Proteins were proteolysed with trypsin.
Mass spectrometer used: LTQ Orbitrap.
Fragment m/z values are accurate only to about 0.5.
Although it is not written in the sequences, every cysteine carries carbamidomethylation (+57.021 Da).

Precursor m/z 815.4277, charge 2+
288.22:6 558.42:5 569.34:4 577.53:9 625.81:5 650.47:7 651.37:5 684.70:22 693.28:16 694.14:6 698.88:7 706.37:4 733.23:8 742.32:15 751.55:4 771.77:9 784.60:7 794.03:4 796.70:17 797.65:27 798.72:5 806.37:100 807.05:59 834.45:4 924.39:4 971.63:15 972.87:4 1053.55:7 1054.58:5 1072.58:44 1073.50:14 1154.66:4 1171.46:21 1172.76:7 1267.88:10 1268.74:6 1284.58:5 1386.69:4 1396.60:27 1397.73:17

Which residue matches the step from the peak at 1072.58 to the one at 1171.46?
The difference is 98.88, which corresponds to valine (V), residue mass 99.07.

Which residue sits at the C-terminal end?
Lysine, K.

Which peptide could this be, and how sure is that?
  FPTLVTHQETLESK | very strong, 99%

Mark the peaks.
558.42 b5
577.53 y5
684.70 y12-H2O²⁺
693.28 y12²⁺
706.37 y6
733.23 y13-H2O²⁺
742.32 y13²⁺ or b13²⁺
796.70 b7
806.37 prec-H2O²⁺
834.45 y7
924.39 b8
971.63 y8
1053.55 b9
1072.58 y9
1073.50 y9+i
1171.46 y10
1267.88 b11
1268.74 b11+i
1284.58 y11
1396.60 b12
1397.73 b12+i

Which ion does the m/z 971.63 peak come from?
m/z: 971.63 | Ion: y8 | Description: the last 8 residues (HQETLESK), charge 1+

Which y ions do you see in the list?
y5, y6, y7, y8, y9, y10, y11 and y12.

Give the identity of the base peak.
m/z 806.37 is due to prec-H2O²⁺, that is, the whole peptide after loss of water.